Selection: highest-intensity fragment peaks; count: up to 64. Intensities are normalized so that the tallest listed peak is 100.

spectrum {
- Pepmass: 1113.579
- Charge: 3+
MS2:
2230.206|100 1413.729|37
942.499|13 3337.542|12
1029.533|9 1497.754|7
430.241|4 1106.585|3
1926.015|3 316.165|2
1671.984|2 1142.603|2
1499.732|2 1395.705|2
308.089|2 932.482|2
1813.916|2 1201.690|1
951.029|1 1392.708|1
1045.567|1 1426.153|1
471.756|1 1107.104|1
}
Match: LLQEALEAEERGGTPAFLPSSLSPQSSLPASR (0.90)
Modifications: none | Calculated mass: 3337.7154 Da | Intensity explained: 39% | Backbone bonds with an ion: 8 of 31 | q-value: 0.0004 | Protein's organism: Homo sapiens | Order not shown by the fragments: L1-A5, L6-E10, R11-T14, P15-L18, P19-S21, P24-L28, P29-R32
Annotated peaks: {"430.24": "y4", "942.50": "y9", "471.76": "y9 2+", "1029.53": "y10", "1142.60": "y11", "1413.73": "y14", "1107.10": "y22 2+", "1392.71": "y27 2+", "1497.75": "b14", "1926.02": "b18", "316.17": "y3-NH3", "1395.71": "y14-H2O"}

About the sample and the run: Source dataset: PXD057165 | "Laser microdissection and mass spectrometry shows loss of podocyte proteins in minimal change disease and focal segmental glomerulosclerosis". The material is from Homo sapiens. Cleavage enzyme: trypsin. The measurements were made on Q Exactive.